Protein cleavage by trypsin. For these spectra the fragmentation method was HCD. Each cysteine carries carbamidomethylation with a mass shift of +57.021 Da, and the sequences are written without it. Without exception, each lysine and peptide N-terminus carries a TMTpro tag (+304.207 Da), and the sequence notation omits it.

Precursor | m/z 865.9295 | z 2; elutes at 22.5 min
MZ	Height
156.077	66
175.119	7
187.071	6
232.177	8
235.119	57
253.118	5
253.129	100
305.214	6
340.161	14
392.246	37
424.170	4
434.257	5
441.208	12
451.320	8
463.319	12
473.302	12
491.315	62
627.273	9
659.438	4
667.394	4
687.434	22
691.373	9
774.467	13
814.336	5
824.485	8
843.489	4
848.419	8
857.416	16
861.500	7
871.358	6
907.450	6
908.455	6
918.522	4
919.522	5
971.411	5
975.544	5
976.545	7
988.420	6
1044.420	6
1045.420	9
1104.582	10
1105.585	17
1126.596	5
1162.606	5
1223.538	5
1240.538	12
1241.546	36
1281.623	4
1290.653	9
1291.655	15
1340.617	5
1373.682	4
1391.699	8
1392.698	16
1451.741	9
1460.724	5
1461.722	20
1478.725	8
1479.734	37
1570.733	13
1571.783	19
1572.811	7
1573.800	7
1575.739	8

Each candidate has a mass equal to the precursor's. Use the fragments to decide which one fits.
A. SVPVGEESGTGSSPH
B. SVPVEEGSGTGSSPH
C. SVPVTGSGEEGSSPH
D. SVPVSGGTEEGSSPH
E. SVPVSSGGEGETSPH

E - SVPVSSGGEGETSPH. Totals of matched b and y ions: 10 for A, 10 for B, 10 for C, 11 for D and 18 for E.

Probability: 0.99
Ions assigned: [(253.129, "y2"), (156.077, "y1"), (491.315, "b2"), (235.119, "y2-18"), (392.246, "b1"), (687.434, "b4"), (857.416, "precursor-17^2"), (340.161, "y3"), (774.467, "b5"), (441.208, "y4"), (1240.538, "y13"), (473.302, "b2-18"), (463.319, "a2"), (1104.582, "b9"), (627.273, "y6"), (1290.653, "b11"), (1391.699, "b12"), (1478.725, "b13"), (861.500, "b6"), (305.214, "tag ion"), (1044.420, "y11"), (187.071, "GE internal"), (1460.724, "b13-18"), (919.522, "b7 isotope"), (975.544, "b8"), (918.522, "b7"), (1373.682, "b12-18"), (659.438, "a4"), (843.489, "b6-18")]